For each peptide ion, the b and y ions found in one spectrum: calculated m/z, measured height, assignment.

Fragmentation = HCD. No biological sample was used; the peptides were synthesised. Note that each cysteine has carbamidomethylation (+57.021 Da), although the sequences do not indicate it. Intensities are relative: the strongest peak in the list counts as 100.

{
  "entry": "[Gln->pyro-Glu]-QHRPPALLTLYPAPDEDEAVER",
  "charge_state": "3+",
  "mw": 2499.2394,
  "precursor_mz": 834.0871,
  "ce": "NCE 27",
  "mz_values": [175.119, 249.098, 304.162, 335.675, 392.217, 403.230, 405.199, 448.759, 474.267, 499.283, 530.233, 555.825, 565.752, 603.310, 614.278, 637.356, 670.342, 685.883, 695.810, 718.337, 783.426, 847.379, 896.510, 962.406, 997.558, 1059.459, 1110.642, 1130.496, 1227.549, 1273.705, 1390.612, 1441.795],
  "intensity_values": [3, 2, 2, 1, 6, 1, 3, 16, 4, 46, 52, 14, 7, 7, 37, 7, 4, 2, 17, 4, 10, 8, 9, 5, 18, 45, 34, 11, 100, 32, 10, 4],
  "label": ["y1", "b2", "y2", "b6++", "b7++", "y3", "b3", "b8++", "y4", "b9++", "y9++", "b10++", "y10++", "y5", "y11++", "b11++", "b6", "b12++", "y12++", "y6", "b7", "y7", "b8", "y8", "b9", "y9", "b10", "y10", "y11", "b11", "y12", "b13"]
}

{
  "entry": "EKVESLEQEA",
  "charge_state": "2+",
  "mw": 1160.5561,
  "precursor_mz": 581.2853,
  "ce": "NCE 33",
  "mz_values": [219.098, 258.145, 347.156, 357.213, 472.240, 486.256, 536.761, 573.288, 686.372, 815.415, 943.473, 1072.516],
  "intensity_values": [52, 56, 32, 80, 12, 84, 16, 28, 76, 100, 80, 16],
  "label": ["y2", "b2", "y3", "b3", "b8++", "b4", "b9++", "b5", "b6", "b7", "b8", "b9"]
}

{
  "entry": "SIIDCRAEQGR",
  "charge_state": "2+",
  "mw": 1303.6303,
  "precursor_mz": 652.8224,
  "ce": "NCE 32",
  "mz_values": [175.119, 201.123, 360.199, 438.709, 496.222, 552.764, 560.279, 945.446],
  "intensity_values": [9, 12, 9, 100, 7, 5, 7, 7],
  "label": ["y1", "b2", "y3", "y7++", "y8++", "y9++", "y5", "b8"]
}

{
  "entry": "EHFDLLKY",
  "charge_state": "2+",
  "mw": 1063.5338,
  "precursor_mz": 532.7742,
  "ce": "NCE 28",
  "mz_values": [182.081, 267.109, 310.176, 414.177, 423.260, 442.237, 468.253, 529.204, 536.344, 642.288, 651.371, 755.372, 798.440, 883.467],
  "intensity_values": [100, 62, 81, 16, 12, 19, 38, 25, 12, 56, 22, 84, 59, 12],
  "label": ["y1", "b2", "y2", "b3", "y3", "b7++", "y7++", "b4", "y4", "b5", "y5", "b6", "y6", "b7"]
}

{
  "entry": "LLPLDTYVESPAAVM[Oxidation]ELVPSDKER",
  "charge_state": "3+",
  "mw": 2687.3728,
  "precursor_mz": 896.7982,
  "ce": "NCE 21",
  "mz_values": [227.175, 731.368, 779.401, 822.917, 887.438, 936.972, 1018.504, 1069.028, 1126.541, 1231.610],
  "intensity_values": [57, 29, 14, 43, 57, 86, 43, 43, 57, 100],
  "label": ["b2", "y6", "y14++", "y15++", "y16++", "y17++", "y18++", "y19++", "y20++", "y22++"]
}